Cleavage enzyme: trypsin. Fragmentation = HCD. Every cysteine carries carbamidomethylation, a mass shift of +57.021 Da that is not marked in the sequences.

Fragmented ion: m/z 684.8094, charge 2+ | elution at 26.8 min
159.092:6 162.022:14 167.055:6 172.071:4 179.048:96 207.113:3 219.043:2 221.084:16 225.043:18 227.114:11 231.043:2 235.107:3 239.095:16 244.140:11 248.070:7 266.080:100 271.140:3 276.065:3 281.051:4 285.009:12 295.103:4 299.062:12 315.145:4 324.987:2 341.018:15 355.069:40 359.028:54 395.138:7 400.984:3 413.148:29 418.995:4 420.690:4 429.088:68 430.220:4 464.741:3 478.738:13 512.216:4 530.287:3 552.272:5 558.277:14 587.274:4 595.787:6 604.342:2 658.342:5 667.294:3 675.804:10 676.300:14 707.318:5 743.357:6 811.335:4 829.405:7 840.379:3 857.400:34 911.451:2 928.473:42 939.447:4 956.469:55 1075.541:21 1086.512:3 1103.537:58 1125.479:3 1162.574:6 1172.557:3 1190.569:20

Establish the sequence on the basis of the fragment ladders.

Precursor: m/z 684.8094; charge: 2+; neutral mass: 1367.604 Da.

In the y series, reading runs from the C-terminus and begins at water plus a proton (19.018):
y1 179.048: +160.030 = C(+57.02)
y2 266.080: +87.032 = S
y3 413.148: +147.068 = F
y4 512.216: +99.068 = V
y ion 811.335: +299.119 = a gap, not read here
y ion 1125.479: +314.144 = maybe Q + W; order not shown
Remainder from the last y ion to MH+: 243.13 = maybe D + K, or R + S; order not shown

We read the b series from the N-terminus, starting from a proton (1.007):
b2 244.140: +243.133 = maybe D + K, or R + S; order not shown
b3 430.220: +186.080 = W
b4 558.277: +128.057 = Q
b6 743.357: +185.080 = maybe A + N, or G + Q; order not shown
b7 857.400: +114.043 = N
b8 956.469: +99.069 = V
b9 1103.537: +147.068 = F
b10 1190.569: +87.032 = S
Delta mass, final b ion to full peptide (MH+ minus water): 160.03 = C(+57.02)

Together the steps give [243.133]WQ[185.080]NVFSC, with each open stretch written as its mass.

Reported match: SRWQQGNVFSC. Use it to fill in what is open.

243.133 Da is SR, whose residues add up to 243.133.
185.080 Da is QG, whose residues add up to 185.080.
Total: 1367.604 Da calculated, 1367.604 Da from the precursor.

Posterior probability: 0.99
Fragment annotation: y2 266.080, y1 179.048, b9 1103.537, b8 956.469, a8 928.473, b7 857.400, y3 413.148, a9 1075.541, b10 1190.569, prec-NH3^2 676.300, b4 558.277, b8^2 478.738, b2 244.140, b2-NH3 227.114, prec-H2O^2 675.804, y2-H2O 248.070, y3-H2O 395.138, a7 829.405, a10 1162.574, b6 743.357, W immonium 159.092, b10^2 595.787, b9^2 552.272, b10-NH3^2 587.274, b3 430.220, y4 512.216, b8-NH3 939.447, WQ internal 315.145, GN internal 172.071, y7 811.335, b7-NH3^2 420.690, FS internal 235.107, b7-NH3 840.379, b10-H2O 1172.557, FS-CO internal 207.113, GNV internal 271.140, b9-NH3 1086.512, y9 1125.479